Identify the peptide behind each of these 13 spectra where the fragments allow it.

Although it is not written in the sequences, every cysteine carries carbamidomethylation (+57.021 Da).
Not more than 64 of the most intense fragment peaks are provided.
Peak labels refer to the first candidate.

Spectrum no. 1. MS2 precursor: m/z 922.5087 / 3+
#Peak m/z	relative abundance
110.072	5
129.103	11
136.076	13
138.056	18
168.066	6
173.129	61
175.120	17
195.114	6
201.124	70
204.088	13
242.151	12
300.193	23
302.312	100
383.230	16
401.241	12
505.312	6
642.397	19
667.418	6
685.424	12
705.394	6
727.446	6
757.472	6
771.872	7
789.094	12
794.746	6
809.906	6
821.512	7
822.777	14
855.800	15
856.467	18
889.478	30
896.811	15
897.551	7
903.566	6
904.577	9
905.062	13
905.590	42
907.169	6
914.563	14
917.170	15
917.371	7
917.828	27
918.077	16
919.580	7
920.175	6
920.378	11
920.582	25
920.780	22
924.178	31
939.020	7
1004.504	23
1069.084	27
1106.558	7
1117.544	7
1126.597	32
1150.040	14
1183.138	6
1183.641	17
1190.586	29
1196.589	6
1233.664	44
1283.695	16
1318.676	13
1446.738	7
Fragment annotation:
- immonium H, 110.072
- a2, 173.129
- y1, 175.120
- b2, 201.124
- b3, 300.193
- b4-H2O, 383.230
- b4, 401.241
- y22+++, 822.777
- y23+++, 855.800
- y8, 889.478
- b17++, 939.020
- y9, 1004.504
- y19++, 1069.084
- y20++, 1126.597
- y21++, 1183.138
- y21++ iso1, 1183.641
- y10, 1190.586
- y22++, 1233.664
- y11, 1318.676
- y12, 1446.738
Putative IDs:
1) SIVTLDGGKLVHVQKWN(deam)GQETSLVR, 0.90
Cleavages seen: 11 of 24
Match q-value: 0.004
Order not shown by the fragments: S1-I2, G7-V13, G18-V24

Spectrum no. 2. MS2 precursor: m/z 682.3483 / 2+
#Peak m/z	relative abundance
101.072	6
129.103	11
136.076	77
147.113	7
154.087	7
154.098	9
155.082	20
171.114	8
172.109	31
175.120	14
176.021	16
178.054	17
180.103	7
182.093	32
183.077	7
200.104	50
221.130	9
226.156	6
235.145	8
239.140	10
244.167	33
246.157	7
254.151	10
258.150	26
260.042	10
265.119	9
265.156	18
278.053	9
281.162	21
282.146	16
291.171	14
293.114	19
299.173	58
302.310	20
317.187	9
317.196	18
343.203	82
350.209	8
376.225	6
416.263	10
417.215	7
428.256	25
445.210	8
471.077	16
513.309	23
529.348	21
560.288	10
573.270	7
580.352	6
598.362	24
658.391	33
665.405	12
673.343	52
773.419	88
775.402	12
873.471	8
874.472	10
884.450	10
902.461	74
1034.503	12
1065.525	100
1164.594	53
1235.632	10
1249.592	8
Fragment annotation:
- a1, 101.072
- immonium Y, 136.076
- internal-AV, 171.114
- a2, 172.109
- y1, 175.120
- b2-H2O, 182.093
- b2-NH3, 183.077
- b2, 200.104
- y2, 246.157
- internal-YE-CO, 265.119
- b3-H2O, 281.162
- b3-NH3, 282.146
- internal-YE, 293.114
- b3, 299.173
- y3, 317.196
- y4, 416.263
- b4-NH3, 445.210
- y5, 529.348
- b5-H2O, 573.270
- y6, 658.391
- prec-H2O++, 673.343
- y7, 773.419
- y8-H2O, 884.450
- y8, 902.461
- y9, 1065.525
- y10, 1164.594
- y11, 1235.632
Putative IDs:
1) QAVYEN(deam)ELVAAR, 0.99
Cleavages seen: 11 of 11
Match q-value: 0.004
Order not shown by the fragments: none

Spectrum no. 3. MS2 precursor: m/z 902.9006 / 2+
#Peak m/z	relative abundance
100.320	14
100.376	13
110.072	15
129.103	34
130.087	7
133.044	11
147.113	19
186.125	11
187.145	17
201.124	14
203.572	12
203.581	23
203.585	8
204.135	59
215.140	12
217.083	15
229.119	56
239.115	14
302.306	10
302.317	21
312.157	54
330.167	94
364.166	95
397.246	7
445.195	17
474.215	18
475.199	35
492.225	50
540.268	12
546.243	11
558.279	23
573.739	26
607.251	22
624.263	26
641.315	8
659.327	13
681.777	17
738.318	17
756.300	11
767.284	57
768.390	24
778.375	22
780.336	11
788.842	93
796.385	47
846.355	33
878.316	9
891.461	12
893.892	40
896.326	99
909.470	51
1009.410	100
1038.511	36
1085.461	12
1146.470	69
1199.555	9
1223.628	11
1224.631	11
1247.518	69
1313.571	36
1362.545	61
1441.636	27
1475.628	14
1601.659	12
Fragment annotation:
- y1-H2O, 129.103
- y1-NH3, 130.087
- immonium C(cam), 133.044
- y1, 147.113
- y2-H2O, 186.125
- a2, 187.145
- y2, 204.135
- b2, 215.140
- b3-H2O, 312.157
- b3, 330.167
- b4, 445.195
- y13++, 738.318
- y15++, 846.355
- prec-H2O++, 893.892
- y13, 1475.628
- b14, 1601.659
Putative IDs:
1) ITDN(deam)M(ox)FCAGYKPGEGK, 0.45
2) ITDN(deam)MFCAGYKP(ox)GEGK, 0.25
Positional isomers that this scan does not fully resolve.

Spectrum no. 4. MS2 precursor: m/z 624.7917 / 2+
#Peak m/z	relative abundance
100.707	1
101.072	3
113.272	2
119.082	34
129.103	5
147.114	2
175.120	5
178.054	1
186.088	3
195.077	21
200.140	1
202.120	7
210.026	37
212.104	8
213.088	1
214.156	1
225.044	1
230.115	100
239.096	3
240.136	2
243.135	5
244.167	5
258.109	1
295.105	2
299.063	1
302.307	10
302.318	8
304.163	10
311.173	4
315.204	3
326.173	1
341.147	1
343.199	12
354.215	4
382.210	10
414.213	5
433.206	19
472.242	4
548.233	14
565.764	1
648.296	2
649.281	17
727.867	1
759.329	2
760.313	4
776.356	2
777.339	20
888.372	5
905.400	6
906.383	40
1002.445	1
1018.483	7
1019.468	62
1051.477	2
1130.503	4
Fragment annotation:
- immonium Q, 101.072
- y1, 175.120
- a2, 202.120
- b2-H2O, 212.104
- b2-NH3, 213.088
- b2, 230.115
- internal-IE, 243.135
- internal-EQ, 258.109
- y2, 304.163
- a3, 315.204
- b3-NH3, 326.173
- b3, 343.199
- y3, 433.206
- b4, 472.242
- y4, 548.233
- y5, 649.281
- y6-H2O, 759.329
- y6-NH3, 760.313
- y6, 777.339
- y7-H2O, 888.372
- y7, 906.383
- y8-NH3, 1002.445
- y8, 1019.468
- y9-NH3, 1130.503
Putative IDs:
1) TQIEQTN(deam)EER, 0.99
Cleavages seen: 8 of 9
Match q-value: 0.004
Order not shown by the fragments: T1-Q2

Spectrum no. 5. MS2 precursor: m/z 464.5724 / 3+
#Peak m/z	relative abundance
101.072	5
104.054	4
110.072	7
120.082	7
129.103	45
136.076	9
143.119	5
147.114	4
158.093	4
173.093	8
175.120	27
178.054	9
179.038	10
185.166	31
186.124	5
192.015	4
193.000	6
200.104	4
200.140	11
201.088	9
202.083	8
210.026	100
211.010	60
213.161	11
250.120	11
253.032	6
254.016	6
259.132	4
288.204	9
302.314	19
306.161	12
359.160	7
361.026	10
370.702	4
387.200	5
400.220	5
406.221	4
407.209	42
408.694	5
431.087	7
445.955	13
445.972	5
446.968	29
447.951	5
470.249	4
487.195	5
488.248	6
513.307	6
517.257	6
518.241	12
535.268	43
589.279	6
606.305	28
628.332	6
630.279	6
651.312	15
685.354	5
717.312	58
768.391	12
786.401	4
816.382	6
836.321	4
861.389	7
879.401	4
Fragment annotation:
- immonium Q, 101.072
- immonium M, 104.054
- y1-NH3, 158.093
- y1, 175.120
- b2, 200.140
- y4-H2O++, 259.132
- y2, 306.161
- b4, 400.220
- y3, 407.209
- b5, 513.307
- y4-H2O, 517.257
- y4-NH3, 518.241
- y4, 535.268
- y5-NH3, 589.279
- y5, 606.305
- b6, 628.332
- b7, 685.354
- b8-H2O, 768.391
- b8, 786.401
- y8-H2O, 861.389
- y8, 879.401
Putative IDs:
1) AKAEIN(deam)GTAQTMR, 0.98
Cleavages seen: 10 of 12
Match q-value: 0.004
Order not shown by the fragments: A1-K2, A3-E4

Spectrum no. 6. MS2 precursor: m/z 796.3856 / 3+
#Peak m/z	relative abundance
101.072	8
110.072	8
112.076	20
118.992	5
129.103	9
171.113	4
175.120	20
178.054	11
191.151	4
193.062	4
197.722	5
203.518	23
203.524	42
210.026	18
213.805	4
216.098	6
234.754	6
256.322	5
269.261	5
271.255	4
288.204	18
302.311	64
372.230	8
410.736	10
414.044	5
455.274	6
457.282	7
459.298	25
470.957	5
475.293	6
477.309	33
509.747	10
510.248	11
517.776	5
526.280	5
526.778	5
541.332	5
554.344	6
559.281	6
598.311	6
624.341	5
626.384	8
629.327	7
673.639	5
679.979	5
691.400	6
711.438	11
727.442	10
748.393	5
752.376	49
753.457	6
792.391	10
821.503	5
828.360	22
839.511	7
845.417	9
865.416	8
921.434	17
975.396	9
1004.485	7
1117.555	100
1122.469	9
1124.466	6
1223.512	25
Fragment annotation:
- immonium Q, 101.072
- immonium H, 110.072
- y1, 175.120
- b9++, 526.280
- b9++ iso1, 526.778
- b5, 554.344
- y5, 598.311
- b11-H2O++, 624.341
- y17+++, 673.639
- b6, 691.400
- y7, 828.360
- y8, 975.396
- y9, 1122.469
- y10, 1223.512
Putative IDs:
1) RVLGQHQMTITFM(ox)N(deam)DNTAHR, 0.80
2) RVLGQHQMTITFM(ox)NDN(deam)TAHR, 0.05
Positional isomers that this scan does not fully resolve.

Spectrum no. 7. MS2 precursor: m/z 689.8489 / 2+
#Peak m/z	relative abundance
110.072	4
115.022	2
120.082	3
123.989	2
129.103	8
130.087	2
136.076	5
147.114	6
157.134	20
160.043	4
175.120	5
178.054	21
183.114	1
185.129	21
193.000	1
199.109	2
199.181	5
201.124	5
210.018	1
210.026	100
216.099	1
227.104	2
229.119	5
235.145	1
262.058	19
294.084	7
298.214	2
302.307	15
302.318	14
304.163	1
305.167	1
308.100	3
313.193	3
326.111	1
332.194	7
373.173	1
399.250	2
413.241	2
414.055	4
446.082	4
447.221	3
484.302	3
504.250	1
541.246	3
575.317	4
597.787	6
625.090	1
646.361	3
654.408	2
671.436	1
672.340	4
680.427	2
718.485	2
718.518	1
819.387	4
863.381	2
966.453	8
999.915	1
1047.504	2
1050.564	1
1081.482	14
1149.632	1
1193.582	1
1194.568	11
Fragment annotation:
- immonium F, 120.082
- y1-H2O, 129.103
- y1-NH3, 130.087
- y1, 147.114
- a2, 157.134
- b2, 185.129
- b3, 298.214
- y3, 332.194
- internal-EDK, 373.173
- b4, 413.241
- y4, 447.221
- y9++, 541.246
- y5, 575.317
- y10++, 597.787
- y6-H2O, 672.340
- y7, 819.387
- y8, 966.453
- b9, 1047.504
- y9, 1081.482
- y10, 1194.568
Putative IDs:
1) ALLDFEDKN(deam)GQK, 0.99
Cleavages seen: 8 of 11
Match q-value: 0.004
Order not shown by the fragments: A1-L2, E6-D7, G10-Q11

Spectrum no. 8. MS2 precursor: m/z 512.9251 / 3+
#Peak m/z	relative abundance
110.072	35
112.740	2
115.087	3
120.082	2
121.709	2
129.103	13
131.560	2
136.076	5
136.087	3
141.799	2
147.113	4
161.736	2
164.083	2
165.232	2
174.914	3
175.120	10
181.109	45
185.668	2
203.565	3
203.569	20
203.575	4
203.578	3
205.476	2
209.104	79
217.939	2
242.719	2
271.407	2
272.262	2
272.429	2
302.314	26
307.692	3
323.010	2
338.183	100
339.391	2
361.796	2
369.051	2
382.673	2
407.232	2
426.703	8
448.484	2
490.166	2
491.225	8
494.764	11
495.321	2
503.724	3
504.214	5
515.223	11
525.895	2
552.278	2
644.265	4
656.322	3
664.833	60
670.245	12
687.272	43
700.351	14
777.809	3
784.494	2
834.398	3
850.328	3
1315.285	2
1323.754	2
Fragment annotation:
- immonium H, 110.072
- y1, 175.120
- a2, 181.109
- b2, 209.104
- y5++, 307.692
- y9++, 494.764
- y10++, 552.278
- y12-NH3++, 656.322
- y12++, 664.833
- y13++, 700.351
Putative IDs:
1) HAPQN(deam)SASEVRPSR, 0.70

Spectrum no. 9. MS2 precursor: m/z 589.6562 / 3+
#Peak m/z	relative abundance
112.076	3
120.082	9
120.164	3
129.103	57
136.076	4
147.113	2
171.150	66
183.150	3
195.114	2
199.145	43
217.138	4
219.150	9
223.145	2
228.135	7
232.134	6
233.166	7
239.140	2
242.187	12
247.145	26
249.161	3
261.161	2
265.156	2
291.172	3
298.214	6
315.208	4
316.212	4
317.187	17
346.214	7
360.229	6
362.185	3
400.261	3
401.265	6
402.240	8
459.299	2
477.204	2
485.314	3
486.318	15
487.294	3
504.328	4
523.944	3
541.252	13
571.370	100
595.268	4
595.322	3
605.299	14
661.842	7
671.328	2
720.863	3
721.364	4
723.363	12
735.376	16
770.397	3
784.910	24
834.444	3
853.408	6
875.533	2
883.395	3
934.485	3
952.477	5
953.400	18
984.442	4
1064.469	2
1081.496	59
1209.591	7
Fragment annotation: -
Putative IDs: no peptide assigned

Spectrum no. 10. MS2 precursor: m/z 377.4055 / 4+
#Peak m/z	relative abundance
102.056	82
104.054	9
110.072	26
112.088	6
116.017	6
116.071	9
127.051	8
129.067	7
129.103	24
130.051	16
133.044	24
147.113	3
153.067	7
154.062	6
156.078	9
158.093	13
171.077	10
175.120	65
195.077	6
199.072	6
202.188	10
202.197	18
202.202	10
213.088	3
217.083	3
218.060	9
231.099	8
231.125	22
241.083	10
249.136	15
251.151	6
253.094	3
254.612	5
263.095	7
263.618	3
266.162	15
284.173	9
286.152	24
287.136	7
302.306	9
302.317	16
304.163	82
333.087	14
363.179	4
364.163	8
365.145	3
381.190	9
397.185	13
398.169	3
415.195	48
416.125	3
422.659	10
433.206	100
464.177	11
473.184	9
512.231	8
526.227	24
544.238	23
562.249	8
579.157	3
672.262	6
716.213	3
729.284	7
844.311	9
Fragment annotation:
- immonium E, 102.056
- immonium M, 104.054
- immonium H, 110.072
- immonium R-NH3, 112.088
- immonium C(cam), 133.044
- y1-NH3, 158.093
- y1, 175.120
- internal-DT-H2O, 199.072
- internal-TE-H2O, 213.088
- internal-DT, 217.083
- internal-CG, 218.060
- internal-TE, 231.099
- b2-NH3, 249.136
- internal-HN(deam), 253.094
- b2, 266.162
- y2-H2O, 286.152
- y2-NH3, 287.136
- y2, 304.163
- internal-CGD, 333.087
- b3-H2O, 363.179
- b3-NH3, 364.163
- b6++, 365.145
- b3, 381.190
- y3-H2O, 415.195
- b7++, 422.659
- y3, 433.206
- b8-H2O++, 464.177
- b8++, 473.184
- b4, 512.231
- y4-H2O, 544.238
- y4, 562.249
- b5, 672.262
- b6, 729.284
- b7, 844.311
Putative IDs:
1) KHN(deam)MCGDTEEER, 0.99
Cleavages seen: 10 of 11
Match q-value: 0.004
Order not shown by the fragments: K1-H2

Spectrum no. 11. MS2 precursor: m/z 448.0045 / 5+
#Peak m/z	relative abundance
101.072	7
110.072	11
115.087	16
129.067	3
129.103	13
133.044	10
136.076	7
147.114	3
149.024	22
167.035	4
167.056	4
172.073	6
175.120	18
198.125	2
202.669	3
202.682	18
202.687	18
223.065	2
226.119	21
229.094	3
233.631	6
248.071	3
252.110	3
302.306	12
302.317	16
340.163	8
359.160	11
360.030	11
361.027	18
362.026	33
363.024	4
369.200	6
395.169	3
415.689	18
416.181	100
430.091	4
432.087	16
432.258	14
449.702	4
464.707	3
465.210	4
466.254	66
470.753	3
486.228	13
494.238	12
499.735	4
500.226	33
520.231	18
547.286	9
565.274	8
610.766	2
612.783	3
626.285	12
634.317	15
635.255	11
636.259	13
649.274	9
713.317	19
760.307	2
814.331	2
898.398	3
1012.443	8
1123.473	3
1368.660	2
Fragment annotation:
- immonium Q, 101.072
- immonium H, 110.072
- internal-GA, 129.067
- immonium C(cam), 133.044
- internal-NG, 172.073
- y1, 175.120
- internal-PQ-CO, 198.125
- internal-PQ, 226.119
- internal-NGG, 229.094
- y4++, 233.631
- internal-SC, 248.071
- internal-PQN, 340.163
- b5++, 359.160
- y3, 369.200
- b6++, 416.181
- y9++, 449.702
- b7++, 464.707
- y4, 466.254
- b8++, 500.226
- internal-PAPQNG, 565.274
- y12-NH3++, 610.766
- b10++, 612.783
- y5, 626.285
- y6, 713.317
- b6-NH3, 814.331
- y9, 898.398
- y10, 1012.443
- y11-NH3, 1123.473
Putative IDs:
1) RRECN(deam)NPAPQNGGASCPGHR, 0.90
2) RRECNN(deam)PAPQNGGASCPGHR, 0.10
Positional isomers that this scan does not fully resolve.
Cleavages seen: 11 of 19
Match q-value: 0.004
Order not shown by the fragments: R1-N5, P9-Q10, G12-A14, G18-H19

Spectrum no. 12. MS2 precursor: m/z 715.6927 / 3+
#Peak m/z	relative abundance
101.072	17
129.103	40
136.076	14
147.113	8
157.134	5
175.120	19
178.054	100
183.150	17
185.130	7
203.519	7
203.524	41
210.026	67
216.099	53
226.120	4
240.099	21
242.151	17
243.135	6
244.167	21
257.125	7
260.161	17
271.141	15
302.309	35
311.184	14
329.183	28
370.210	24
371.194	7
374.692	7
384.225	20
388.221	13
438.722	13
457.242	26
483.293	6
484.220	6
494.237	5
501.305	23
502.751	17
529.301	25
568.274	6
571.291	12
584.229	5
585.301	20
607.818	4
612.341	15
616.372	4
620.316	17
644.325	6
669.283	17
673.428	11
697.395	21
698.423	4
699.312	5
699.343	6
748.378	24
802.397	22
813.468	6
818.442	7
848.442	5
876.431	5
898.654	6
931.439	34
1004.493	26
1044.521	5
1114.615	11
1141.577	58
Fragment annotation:
- immonium Q, 101.072
- y1-H2O, 129.103
- y1, 147.113
- y2, 244.167
- b3, 311.184
- b7++, 374.692
- b8++, 438.722
- b9-NH3++, 494.237
- b9++, 502.751
- y5, 529.301
- y11++, 571.291
- b11++, 607.818
- b6, 620.316
- y6, 644.325
- b7, 748.378
- y8, 802.397
- a8, 848.442
- b8, 876.431
- y9, 931.439
- b9, 1004.493
- y10, 1044.521
- y11, 1141.577
Putative IDs:
1) GPRPPN(deam)QQQPIEGTDGVEPK, 0.95
Cleavages seen: 12 of 19
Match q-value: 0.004
Order not shown by the fragments: G1-R3, P4-N6, G13-T14, G16-E18

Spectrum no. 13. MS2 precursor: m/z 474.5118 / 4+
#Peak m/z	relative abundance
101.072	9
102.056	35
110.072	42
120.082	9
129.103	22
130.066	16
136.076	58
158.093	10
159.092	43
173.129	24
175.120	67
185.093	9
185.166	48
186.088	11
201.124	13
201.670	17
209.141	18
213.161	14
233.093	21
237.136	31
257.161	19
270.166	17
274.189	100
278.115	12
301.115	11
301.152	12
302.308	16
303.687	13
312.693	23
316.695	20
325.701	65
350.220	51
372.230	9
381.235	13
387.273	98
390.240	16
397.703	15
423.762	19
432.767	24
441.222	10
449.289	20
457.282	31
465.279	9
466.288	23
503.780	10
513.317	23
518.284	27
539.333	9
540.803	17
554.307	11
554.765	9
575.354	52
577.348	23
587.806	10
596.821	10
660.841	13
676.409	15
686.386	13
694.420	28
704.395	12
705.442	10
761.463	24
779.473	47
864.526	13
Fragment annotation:
- immonium Q, 101.072
- immonium E, 102.056
- immonium H, 110.072
- y1-NH3, 158.093
- immonium W, 159.092
- internal-SL-CO, 173.129
- y1, 175.120
- a2, 185.166
- internal-GQ, 186.088
- internal-SL, 201.124
- internal-VH-CO, 209.141
- b2, 213.161
- internal-VH, 237.136
- y2-NH3, 257.161
- y2, 274.189
- internal-N(deam)GQ, 301.115
- b3, 350.220
- y3, 387.273
- b4, 449.289
- y4-NH3, 457.282
- b8++, 503.780
- y5, 575.354
- b5, 577.348
- b10-NH3++, 587.806
- b11++, 660.841
- y6-H2O, 686.386
- y6, 704.395
- b6, 705.442
Putative IDs:
1) LVHVQKWN(deam)GQETSLVR, 0.95
Cleavages seen: 11 of 15
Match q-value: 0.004
Order not shown by the fragments: L1-V2, W7-N8, G9-Q10, T12-S13

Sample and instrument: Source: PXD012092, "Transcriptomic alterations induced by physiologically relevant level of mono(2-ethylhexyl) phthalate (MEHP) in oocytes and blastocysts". Organism(s): Bos taurus. The study tests whether a physiologically relevant residual level of MEHP (20 nM) during in vitro maturation of bovine oocytes alters the oocytes and the blastocysts derived from them. The oocytes were matured with or without MEHP for 22 h, and a feasibility proteomic comparison was made on pools of 200 mature oocytes per group (control and MEHP). Cleaved with trypsin. Measured on Q Exactive.